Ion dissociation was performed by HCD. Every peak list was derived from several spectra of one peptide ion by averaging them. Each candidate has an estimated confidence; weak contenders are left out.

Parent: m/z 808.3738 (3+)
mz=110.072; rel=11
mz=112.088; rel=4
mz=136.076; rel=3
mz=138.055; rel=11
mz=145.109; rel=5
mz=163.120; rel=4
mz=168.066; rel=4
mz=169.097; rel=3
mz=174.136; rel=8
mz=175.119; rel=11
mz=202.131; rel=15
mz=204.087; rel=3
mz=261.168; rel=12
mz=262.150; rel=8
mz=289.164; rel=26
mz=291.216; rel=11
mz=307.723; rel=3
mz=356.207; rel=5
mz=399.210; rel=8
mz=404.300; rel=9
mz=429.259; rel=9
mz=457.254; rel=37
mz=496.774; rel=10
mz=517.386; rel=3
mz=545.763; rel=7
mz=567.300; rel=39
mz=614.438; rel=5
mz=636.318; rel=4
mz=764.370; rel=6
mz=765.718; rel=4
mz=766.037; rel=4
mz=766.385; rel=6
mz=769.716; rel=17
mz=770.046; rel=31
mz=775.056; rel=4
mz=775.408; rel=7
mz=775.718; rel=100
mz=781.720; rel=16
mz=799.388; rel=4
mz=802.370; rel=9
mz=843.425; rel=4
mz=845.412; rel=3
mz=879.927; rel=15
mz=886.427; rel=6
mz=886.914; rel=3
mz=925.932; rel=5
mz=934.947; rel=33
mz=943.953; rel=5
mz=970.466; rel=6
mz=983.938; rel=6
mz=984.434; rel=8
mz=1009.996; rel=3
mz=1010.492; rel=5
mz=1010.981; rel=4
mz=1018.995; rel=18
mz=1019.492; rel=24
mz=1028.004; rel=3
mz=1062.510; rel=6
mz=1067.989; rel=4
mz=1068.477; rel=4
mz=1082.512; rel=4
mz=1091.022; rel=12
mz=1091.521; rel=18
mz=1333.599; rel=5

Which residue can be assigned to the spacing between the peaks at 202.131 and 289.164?
A difference of 87.033 is observed; it matches serine (S), residue mass 87.032.

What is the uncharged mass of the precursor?
The value is 2422.100 Da, the product of (m/z − 1.00728) and 3.

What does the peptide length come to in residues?
Residues: 23.

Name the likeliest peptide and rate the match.
(itraq4)-GSPAPSSASSSASDLSRS(ph)PAHSR [98%]

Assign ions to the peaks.
110.072 is H immonium, 112.088 is R-NH3 immonium, 145.109 is cleaved tag, 169.097 is PA internal, 174.136 is a1, 175.119 is y1, 202.131 is b1, 261.168 is a2, 262.150 is y2, 289.164 is b2, 399.210 is y3, 429.259 is a4, 457.254 is b4, 496.774 is y9-H3PO4^2, 545.763 is y9^2, 567.300 is y5, 636.318 is y6-H3PO4, 775.718 is p-H3PO4^3, 802.370 is p-H2O^3, 845.412 is b17^2, 879.927 is b18-H3PO4^2, 934.947 is y19-H3PO4^2, 970.466 is y20-H3PO4^2, 983.938 is y19^2, 984.434 is y19^2 M+1, 1018.995 is y21-H3PO4^2, 1019.492 is y21-H3PO4^2 M+1, 1062.510 is y22-H3PO4^2, 1067.989 is y21^2, 1068.477 is y21^2 M+1, 1333.599 is b14